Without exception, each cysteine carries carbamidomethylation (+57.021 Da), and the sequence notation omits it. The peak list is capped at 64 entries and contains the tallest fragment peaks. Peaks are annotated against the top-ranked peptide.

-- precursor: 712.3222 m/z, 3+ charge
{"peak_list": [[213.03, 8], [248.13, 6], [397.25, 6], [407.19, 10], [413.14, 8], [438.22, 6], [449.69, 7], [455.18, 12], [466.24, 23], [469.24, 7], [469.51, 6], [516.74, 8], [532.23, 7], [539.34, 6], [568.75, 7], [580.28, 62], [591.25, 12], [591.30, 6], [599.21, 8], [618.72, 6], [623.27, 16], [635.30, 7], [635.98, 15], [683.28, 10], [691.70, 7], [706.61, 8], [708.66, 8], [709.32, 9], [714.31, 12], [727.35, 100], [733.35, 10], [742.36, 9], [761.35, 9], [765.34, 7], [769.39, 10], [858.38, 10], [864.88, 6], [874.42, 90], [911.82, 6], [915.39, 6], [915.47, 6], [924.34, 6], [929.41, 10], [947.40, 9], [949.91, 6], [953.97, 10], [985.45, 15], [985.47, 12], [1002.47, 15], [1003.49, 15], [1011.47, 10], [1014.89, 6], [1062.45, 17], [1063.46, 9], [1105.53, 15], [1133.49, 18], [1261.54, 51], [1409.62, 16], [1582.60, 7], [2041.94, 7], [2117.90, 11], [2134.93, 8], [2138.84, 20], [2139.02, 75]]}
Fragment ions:
m/z 407.19: b3
m/z 466.24: y3
m/z 469.24: int(DKPQ)
m/z 580.28: y4
m/z 727.35: y5
m/z 733.35: a6
m/z 761.35: b6
m/z 864.88: y13(2+)
m/z 874.42: y6
m/z 929.41: b7-18
m/z 985.45: y7-17
m/z 1002.47: y7
m/z 1062.45: b8
m/z 1133.49: b9
m/z 1261.54: b10
Potential peptides:
1) YDKPQEWDAQFFNYQR [0.99]
Modified residues: none | Formula: C99H131N25O29 | Calculated monoisotopic mass: 2133.9545 Da | Precursor error: -4.5 ppm

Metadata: This one is from Mus musculus. The protease used was trypsin. Acquisition was done on timsTOF Pro. Processing: isotope clusters collapsed and converted to charge 1; other peaks left as measured.